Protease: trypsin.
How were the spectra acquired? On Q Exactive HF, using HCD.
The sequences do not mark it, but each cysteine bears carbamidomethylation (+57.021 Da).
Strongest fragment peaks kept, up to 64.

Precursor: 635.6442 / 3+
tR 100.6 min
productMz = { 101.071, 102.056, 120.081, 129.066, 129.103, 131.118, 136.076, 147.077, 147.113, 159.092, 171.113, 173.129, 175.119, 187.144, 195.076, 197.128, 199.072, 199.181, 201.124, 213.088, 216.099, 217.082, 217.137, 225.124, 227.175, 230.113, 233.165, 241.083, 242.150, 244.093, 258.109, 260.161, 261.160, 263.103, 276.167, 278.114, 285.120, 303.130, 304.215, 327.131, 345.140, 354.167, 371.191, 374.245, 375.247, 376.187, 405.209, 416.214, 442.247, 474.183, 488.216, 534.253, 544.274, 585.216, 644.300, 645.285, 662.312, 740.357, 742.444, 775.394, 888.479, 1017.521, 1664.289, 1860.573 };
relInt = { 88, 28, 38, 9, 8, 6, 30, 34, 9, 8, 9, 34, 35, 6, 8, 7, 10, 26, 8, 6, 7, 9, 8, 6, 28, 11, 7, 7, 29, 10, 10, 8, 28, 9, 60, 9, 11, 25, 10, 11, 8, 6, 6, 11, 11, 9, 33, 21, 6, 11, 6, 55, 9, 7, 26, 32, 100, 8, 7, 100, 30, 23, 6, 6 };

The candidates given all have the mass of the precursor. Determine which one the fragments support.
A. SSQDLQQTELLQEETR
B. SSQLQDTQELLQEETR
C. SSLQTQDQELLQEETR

B, sequence SSQLQDTQELLQEETR. A count of matched b and y ions gives 9 for A, 11 for B and 9 for C.

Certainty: 0.98
Peak assignments: 775.39 is y6, 662.31 is y5, 101.07 is imm Q, 276.17 is y2, 534.25 is y4, 175.12 is y1, 147.08 is a2, 405.21 is y3, 645.29 is y5-NH3, 888.48 is y7, 242.15 is int. QL, 227.18 is int. LL, 102.06 is imm E, 199.18 is int. LL-CO, 644.30 is y5-H2O, 303.13 is b3, 1017.52 is y8, 416.21 is b4, 285.12 is b3-H2O, 474.18 is int. DTQE, 230.11 is int. TQ, 327.13 is int. QDT-H2O, 258.11 is int. QE, 244.09 is int. QD, 199.07 is int. DT-H2O, 217.08 is int. DT, 544.27 is b5, 345.14 is int. QDT, 216.10 is int. SQ, 371.19 is int. QEL